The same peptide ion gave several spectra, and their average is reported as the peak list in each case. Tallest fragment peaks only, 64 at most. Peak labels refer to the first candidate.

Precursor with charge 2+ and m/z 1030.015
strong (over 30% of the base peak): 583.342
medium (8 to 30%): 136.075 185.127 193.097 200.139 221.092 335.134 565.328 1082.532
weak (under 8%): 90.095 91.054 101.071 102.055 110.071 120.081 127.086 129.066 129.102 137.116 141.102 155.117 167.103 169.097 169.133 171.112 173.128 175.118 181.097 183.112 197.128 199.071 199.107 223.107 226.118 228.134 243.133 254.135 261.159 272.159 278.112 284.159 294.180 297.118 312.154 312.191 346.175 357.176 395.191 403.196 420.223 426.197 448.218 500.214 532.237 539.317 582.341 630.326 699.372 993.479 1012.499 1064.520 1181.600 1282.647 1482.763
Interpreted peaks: 185.127 -> y1 +R[+10.0083]; 272.159 -> y2 +S; 583.342 -> y5 +PTL; 1082.532 -> y10; 1181.600 -> y11 +V; 1282.647 -> y12 +T; 1482.763 -> y14 +SL; 221.092 -> b2 +GY; 335.134 -> b3 +N; 448.218 -> b4 +I; 565.328 -> y5-18; 993.479 -> y9-18; 1064.520 -> y10-18; 193.097 -> a2; 420.223 -> a4; 141.102 -> internal AP-28; 169.097 -> internal AP; 171.112 -> internal VA; 181.097 -> internal PT-18; 199.107 -> internal PT; 200.139 -> internal NI-28; 228.134 -> internal NI; 243.133 -> internal IE; 278.112 -> internal YN; 294.180 -> internal PTL-18; 312.191 -> internal PTL; 357.176 -> internal NIE; 102.055 -> imm. E; 136.075 -> imm. Y
Peptide call: GYNIESLTVAPTDDPTLSR[+10.0083] - 99%
Mods: a heavy SILAC label on R19
Elemental formula: C82[13C]6H141N19[15N]4O33
Calculated monoisotopic mass: 2058.0145 Da
Cleavages seen: 10 of 18
Protein: Acetolactate synthase isozyme 3 small subunit (ilvH, P00894)
Protein positions: 27-45

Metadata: Organism: Escherichia coli. MS/MS fragmentation: HCD.